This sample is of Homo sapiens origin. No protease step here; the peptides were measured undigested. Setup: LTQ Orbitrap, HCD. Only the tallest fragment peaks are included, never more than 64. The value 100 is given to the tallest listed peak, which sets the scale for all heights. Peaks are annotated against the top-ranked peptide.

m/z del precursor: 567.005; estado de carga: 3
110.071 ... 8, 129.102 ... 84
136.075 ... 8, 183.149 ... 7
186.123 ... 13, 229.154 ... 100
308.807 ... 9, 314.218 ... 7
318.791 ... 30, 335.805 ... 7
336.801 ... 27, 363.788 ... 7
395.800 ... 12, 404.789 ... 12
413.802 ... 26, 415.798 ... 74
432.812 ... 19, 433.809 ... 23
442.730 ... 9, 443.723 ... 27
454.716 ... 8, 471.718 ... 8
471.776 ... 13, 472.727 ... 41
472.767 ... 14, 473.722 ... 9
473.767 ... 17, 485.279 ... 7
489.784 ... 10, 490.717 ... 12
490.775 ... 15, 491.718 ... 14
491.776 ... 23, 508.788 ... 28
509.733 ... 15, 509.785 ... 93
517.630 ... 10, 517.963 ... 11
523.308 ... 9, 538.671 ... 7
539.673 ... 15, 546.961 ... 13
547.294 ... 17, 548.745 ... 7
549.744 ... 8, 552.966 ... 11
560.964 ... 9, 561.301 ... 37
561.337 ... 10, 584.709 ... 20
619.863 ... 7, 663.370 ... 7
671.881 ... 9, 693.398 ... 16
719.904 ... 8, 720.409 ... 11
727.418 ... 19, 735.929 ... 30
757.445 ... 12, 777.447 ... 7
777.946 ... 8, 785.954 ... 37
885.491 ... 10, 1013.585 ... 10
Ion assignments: 186.123 b2; 229.154 y2; 314.218 b3; 619.863 y11(2+); 693.398 y12(2+); 727.418 b13-17(2+); 735.929 b13(2+); 757.445 y13(2+); 777.447 y14-17(2+); 777.946 y14-17(2+) iso1; 785.954 y14(2+); 1013.585 b9
Peptide: KGKFAIRPDKKSNPI
Estimated confidence: 90%
Theoretical neutral mass: 1697.9941 Da
Intensity explained: 22%
Source protein: NADH-cytochrome b5 reductase 3 (CYB5R3, P00387)
Protein positions: 154-168
Neutral mass: 1697.993 Da
Order taken from the database: A5-D9, K10-N13, P14-I15